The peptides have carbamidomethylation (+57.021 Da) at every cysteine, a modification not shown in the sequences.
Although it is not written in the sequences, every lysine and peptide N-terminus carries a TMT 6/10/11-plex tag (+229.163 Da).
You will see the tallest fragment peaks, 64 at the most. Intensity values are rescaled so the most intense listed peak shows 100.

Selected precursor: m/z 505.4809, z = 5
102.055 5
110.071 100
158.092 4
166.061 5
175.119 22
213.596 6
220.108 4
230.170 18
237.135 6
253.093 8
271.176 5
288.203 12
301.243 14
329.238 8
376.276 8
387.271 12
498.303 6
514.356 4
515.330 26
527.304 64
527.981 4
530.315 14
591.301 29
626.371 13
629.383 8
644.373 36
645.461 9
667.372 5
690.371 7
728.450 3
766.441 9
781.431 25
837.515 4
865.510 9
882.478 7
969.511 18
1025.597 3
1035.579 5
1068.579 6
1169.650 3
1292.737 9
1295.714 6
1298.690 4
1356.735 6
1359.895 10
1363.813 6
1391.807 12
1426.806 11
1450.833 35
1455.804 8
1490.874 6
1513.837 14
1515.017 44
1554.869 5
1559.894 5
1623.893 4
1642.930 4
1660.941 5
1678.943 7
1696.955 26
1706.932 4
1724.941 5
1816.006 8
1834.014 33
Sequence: VM(ox)DVHDGKVVSTHEQVLR
Posterior probability: 99%
Alternatives: none in contention
Mods: oxidation on M2; Error: +0.0 ppm; Backbone bonds with an ion: 15 of 17; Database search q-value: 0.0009; Protein: Keratin, type I cytoskeletal 14 (KRT14, P02533); Position in protein: 452-469; Residues the ladder does not order: M2-D3, G7-K8
Annotation: immonium E at 102.055 | immonium H at 110.071 | y1-NH3 at 158.092 | y1 at 175.119 | intact tag at 230.170 | internal-VH at 237.135 | internal-HD at 253.093 | y2-NH3 at 271.176 | y2 at 288.203 | a1 at 301.243 | b1 at 329.238 | y3 at 387.271 | y4-NH3 at 498.303 | internal-GKV at 514.356 | y4 at 515.330 | b3-CH4SO at 527.304 | y12+++ at 527.981 | internal-DGK at 530.315 | b3 at 591.301 | b4-CH4SO at 626.371 | internal-DGKV at 629.383 | y5 at 644.373 | internal-HDGK at 667.372 | b4 at 690.371 | y6 at 781.431 | y7 at 882.478 | y8 at 969.511 | y9 at 1068.579 | b8-CH4SO at 1292.737 | b8 at 1356.735 | b9-CH4SO at 1391.807 | b9 at 1455.804 | b10-CH4SO at 1490.874 | b10 at 1554.869 | b11-H2O at 1623.893 | y13-H2O at 1678.943 | y13 at 1696.955 | b12-H2O at 1724.941 | y14-H2O at 1816.006 | y14 at 1834.014

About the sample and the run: Origin (species): Homo sapiens. Proteins were subjected to digestion with trypsin. Mass spectrometer: Q Exactive HF-X. Processing: isotope clusters collapsed and converted to charge 1; other peaks left as measured.